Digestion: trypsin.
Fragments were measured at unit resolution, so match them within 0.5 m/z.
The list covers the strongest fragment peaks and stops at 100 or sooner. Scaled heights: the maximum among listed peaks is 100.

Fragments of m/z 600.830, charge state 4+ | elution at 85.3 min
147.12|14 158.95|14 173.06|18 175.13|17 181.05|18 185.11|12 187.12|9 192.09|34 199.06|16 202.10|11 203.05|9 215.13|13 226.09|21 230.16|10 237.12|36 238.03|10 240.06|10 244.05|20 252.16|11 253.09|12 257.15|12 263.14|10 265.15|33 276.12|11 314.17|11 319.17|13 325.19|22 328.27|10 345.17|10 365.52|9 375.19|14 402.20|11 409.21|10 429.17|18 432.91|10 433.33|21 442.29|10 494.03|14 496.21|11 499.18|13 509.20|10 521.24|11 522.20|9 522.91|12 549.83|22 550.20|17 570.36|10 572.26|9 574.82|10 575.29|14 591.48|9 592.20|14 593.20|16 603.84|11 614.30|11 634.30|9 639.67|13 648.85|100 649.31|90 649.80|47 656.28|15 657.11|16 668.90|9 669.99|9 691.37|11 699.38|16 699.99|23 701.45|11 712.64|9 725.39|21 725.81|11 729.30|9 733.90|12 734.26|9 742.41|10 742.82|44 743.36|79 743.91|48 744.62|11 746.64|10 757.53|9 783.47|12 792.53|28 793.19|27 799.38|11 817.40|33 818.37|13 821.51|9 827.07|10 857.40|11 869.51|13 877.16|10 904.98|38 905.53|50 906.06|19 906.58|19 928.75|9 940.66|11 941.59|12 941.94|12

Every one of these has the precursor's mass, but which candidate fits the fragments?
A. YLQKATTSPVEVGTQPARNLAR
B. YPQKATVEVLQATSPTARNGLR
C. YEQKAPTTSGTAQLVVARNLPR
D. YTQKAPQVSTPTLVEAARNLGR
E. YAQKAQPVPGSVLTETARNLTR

D
Matched ions (b and y): 8 for A, 12 for B, 9 for C, 23 for D and 11 for E.

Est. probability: 0.99
Peak annotations:
ion	m/z
y1+	175.13
a2+	237.12
b2+	265.15
y3+	345.17
b3-H2O+	375.19
b4+	521.24
y12++	648.85
y13++ or b13-H2O++	699.38
y14++	743.36
y7+	757.53
y15++	792.53
b7+	817.40
b7+ 13C	818.37
y17++	904.98
y18++	940.66